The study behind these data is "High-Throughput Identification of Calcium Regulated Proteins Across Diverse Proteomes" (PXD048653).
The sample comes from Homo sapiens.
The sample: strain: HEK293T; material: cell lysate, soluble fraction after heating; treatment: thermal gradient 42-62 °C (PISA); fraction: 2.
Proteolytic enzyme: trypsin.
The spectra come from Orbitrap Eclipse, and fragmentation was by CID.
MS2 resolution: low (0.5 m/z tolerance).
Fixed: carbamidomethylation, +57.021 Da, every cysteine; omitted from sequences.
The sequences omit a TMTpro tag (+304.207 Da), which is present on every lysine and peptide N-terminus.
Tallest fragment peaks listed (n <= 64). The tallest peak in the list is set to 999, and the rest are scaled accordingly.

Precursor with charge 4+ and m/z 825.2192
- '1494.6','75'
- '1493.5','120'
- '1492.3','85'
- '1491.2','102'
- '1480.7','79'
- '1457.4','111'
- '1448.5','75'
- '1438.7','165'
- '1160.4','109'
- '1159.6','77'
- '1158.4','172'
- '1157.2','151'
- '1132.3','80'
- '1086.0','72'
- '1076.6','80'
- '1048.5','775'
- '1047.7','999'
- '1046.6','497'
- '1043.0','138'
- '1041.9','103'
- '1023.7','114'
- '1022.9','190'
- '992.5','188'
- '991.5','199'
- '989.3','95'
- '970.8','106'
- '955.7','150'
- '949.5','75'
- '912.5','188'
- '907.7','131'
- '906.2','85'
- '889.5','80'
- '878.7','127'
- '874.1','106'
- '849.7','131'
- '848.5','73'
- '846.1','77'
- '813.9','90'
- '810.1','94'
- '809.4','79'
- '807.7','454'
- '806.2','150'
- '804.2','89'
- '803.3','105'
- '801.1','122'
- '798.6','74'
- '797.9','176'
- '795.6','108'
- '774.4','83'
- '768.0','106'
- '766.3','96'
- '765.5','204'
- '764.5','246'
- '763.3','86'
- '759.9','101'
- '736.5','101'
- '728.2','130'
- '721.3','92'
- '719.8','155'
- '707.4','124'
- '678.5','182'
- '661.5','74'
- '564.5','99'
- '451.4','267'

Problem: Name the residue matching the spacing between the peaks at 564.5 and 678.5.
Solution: Spacing 114.0 -> asparagine (N), residue mass 114.0.

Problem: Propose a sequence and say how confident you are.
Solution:
1) AEEEYKLEKEEEISNLK: secure, 99%

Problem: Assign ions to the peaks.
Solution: 807.7 b_12+++, 451.4 y_1, 912.5 b_15+++, 678.5 y_3, 849.7 y_9++, 878.7 y_5, 801.1 b_8++, 970.8 y_11++, 736.5 b_7++, 564.5 y_2, 763.3 b_4, 846.1 y_13+++, 661.5 y_3-NH3

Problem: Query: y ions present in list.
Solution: y1, y2, y3, y5, y9, y11 and y13.

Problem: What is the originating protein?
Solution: Rho-associated protein kinase 1 (ROCK1, Q13464), residues 969 to 985.